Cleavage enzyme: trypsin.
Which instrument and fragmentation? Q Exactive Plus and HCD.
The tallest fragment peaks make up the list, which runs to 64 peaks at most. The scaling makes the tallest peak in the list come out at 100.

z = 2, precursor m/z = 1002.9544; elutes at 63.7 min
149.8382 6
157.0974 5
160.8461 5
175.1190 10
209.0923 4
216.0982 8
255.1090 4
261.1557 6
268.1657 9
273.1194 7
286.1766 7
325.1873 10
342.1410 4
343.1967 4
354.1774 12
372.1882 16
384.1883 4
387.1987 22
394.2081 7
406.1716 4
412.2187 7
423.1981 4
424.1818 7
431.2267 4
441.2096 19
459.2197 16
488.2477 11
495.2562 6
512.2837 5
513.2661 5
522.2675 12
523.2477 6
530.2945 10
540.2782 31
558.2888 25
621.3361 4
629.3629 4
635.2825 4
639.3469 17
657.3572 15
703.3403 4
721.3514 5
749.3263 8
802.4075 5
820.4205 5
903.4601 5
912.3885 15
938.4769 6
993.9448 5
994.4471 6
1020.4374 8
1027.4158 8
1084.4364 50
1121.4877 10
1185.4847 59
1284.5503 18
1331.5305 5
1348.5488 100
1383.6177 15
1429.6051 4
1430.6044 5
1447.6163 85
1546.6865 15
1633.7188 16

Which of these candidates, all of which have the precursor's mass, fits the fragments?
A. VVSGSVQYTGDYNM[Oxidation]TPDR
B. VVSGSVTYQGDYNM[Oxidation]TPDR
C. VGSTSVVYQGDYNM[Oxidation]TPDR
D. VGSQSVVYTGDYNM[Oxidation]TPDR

D - VGSQSVVYTGDYNM[Oxidation]TPDR. Totals of matched b and y ions: 14 for A, 10 for B, 9 for C and 19 for D.

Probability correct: 99%
Peak identities: b2 at 157.10 | y1 at 175.12 | int(SQ) at 216.10 | int(SVV-H2O) at 268.17 | y2-NH3 at 273.12 | int(SVV) at 286.18 | b4-H2O at 354.18 | b4 at 372.19 | y3 at 387.20 | a5 at 431.23 | b5-H2O at 441.21 | b5 at 459.22 | y4 at 488.25 | a6 at 530.29 | b6-H2O at 540.28 | b6 at 558.29 | a7 at 629.36 | y5 at 635.28 | b7-H2O at 639.35 | b7 at 657.36 | y6 at 749.33 | b8-H2O at 802.41 | b8 at 820.42 | b9-H2O at 903.46 | y7 at 912.39 | parent-H2O++ at 993.94 | parent-NH3++ at 994.45 | y9-CH4SO at 1020.44 | y8 at 1027.42 | y9 at 1084.44 | y10-CH4SO at 1121.49 | y10 at 1185.48 | y11-CH4SO at 1284.55 | y11-NH3 at 1331.53 | y11 at 1348.55 | y12-CH4SO at 1383.62 | y12-H2O at 1429.61 | y12-H2O M+1 at 1430.60 | y12 at 1447.62 | y13 at 1546.69 | y14 at 1633.72